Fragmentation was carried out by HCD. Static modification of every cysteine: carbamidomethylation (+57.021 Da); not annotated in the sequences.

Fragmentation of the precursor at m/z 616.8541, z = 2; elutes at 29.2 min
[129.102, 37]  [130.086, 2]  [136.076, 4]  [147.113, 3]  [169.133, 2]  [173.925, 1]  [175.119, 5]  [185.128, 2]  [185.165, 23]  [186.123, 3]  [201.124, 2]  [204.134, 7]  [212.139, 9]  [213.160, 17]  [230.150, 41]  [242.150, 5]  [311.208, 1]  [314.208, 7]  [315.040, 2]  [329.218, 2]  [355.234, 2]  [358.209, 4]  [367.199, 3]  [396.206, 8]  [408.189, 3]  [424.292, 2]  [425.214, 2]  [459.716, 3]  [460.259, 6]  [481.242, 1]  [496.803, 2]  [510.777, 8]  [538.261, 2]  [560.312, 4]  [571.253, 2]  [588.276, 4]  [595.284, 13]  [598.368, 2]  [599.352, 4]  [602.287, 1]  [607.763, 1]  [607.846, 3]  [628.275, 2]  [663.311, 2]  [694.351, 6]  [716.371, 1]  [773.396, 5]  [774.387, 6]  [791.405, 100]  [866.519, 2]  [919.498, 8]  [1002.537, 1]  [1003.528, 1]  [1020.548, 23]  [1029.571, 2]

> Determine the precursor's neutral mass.
1231.694 Da = 2 × (m/z − 1.00728).

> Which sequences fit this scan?
- LVTKPVGGNYGK (99%)

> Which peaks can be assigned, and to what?
m/z 129.10: y1-H2O
m/z 130.09: y1-NH3
m/z 136.08: Imm-Y
m/z 147.11: y1
m/z 185.17: a2
m/z 186.12: y2-H2O
m/z 201.12: internal VT
m/z 204.13: y2
m/z 212.14: internal TK-H2O
m/z 213.16: b2
m/z 230.15: internal TK
m/z 311.21: internal VTK-H2O
m/z 314.21: b3
m/z 329.22: internal VTK
m/z 367.20: y3
m/z 396.21: y8++
m/z 424.29: b4-H2O
m/z 425.21: internal PVGGN
m/z 481.24: y4
m/z 510.78: y10++
m/z 538.26: y5
m/z 560.31: y11++
m/z 588.28: internal PVGGNY
m/z 595.28: y6
m/z 607.85: precursor-H2O++
m/z 694.35: y7
m/z 791.41: y8
m/z 919.50: y9
m/z 1002.54: y10-H2O
m/z 1003.53: y10-NH3
m/z 1020.55: y10
m/z 1029.57: b10

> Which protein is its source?
Eukaryotic translation initiation factor 3 subunit C-like protein (EIF3CL, B5ME19), residues 22 to 33; number of other genes with the same peptide: 1.

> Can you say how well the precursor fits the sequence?
Using the theoretical m/z of 616.8535, one obtains an error of +1.0 ppm.